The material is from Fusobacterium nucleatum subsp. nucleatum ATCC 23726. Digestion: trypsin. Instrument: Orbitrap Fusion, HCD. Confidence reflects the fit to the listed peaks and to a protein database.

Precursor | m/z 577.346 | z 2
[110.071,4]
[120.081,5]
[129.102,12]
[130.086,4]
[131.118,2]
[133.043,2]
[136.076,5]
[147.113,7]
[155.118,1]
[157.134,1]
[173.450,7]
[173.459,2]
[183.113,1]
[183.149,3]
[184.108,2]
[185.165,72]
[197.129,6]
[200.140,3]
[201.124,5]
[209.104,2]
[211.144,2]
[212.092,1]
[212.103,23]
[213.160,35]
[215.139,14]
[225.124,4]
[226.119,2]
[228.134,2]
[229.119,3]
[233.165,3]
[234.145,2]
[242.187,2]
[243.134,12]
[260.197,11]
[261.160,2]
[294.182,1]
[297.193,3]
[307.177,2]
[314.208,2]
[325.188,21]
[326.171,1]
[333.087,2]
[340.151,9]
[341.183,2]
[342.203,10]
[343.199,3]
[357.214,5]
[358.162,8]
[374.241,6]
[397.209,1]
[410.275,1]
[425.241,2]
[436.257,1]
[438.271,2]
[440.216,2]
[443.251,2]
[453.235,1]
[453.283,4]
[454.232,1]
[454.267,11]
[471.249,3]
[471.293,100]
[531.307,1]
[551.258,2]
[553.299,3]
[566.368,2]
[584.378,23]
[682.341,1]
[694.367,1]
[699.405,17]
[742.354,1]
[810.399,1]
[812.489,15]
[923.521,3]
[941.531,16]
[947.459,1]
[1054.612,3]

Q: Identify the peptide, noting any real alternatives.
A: VLEIDIPNLK
Estimated probability: 99%

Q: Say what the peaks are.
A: 129.102 y1-H2O; 130.086 y1-NH3; 147.113 y1; 183.149 int. IP-CO; 184.108 int. PN-CO; 185.165 a2; 200.140 int. NL-CO; 201.124 int. ID-CO; 211.144 int. IP; 212.103 int. PN; 213.160 b2; 215.139 int. LE-CO; 225.124 int. LE-H2O; 228.134 int. NL; 229.119 int. ID; 242.187 y2-H2O; 243.134 int. LE; 260.197 y2; 314.208 a3; 325.188 int. IPN; 326.171 int. DIP; 340.151 int. EID-H2O; 342.203 b3; 357.214 y3-NH3; 358.162 int. EID; 374.241 y3; 438.271 int. IPNL; 440.216 int. DIPN; 453.283 y4-H2O; 454.267 y4-NH3; 471.249 int. LEID; 471.293 y4; 584.378 y5; 699.405 y6; 812.489 y7; 923.521 y8-H2O; 941.531 y8; 1054.612 y9

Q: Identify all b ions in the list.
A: b2 and b3.

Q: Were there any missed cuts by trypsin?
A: No missed cleavages.